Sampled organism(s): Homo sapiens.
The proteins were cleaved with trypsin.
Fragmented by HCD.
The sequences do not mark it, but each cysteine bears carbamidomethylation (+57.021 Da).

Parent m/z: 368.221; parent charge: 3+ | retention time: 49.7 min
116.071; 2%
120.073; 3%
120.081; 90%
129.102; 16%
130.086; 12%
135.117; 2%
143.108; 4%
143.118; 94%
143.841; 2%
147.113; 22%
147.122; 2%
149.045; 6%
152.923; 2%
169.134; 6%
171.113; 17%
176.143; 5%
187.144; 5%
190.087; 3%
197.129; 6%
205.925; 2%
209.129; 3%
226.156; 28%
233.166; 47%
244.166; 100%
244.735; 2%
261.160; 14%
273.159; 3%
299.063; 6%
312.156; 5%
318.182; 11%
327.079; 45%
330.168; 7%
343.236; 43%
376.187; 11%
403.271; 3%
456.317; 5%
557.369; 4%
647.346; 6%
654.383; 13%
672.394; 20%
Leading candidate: GIFLDTIVPK, 99%
Cleavages seen: 8 of 9 | From protein: Bone morphogenetic protein 1 (BMP1, P13497) | Position in protein: 280-289 | Species: Homo sapiens | Order not fixed by the main ion series: G1-I2
Fragment matches: {"y2": 244.166, "a2": 143.118, "imm(F)": 120.081, "internal-IF-CO": 233.166, "y3": 343.236, "y2-H2O": 226.156, "y1": 147.113, "y6": 672.394, "b2": 171.113, "y1-H2O": 129.102, "internal-IF": 261.160, "y6-H2O": 654.383, "y1-NH3": 130.086, "internal-FLD": 376.187, "b3": 318.182, "internal-LDT": 330.168, "internal-VP-CO": 169.134, "internal-VP": 197.129, "b6": 647.346, "internal-LDT-H2O": 312.156, "y4": 456.317, "y5": 557.369}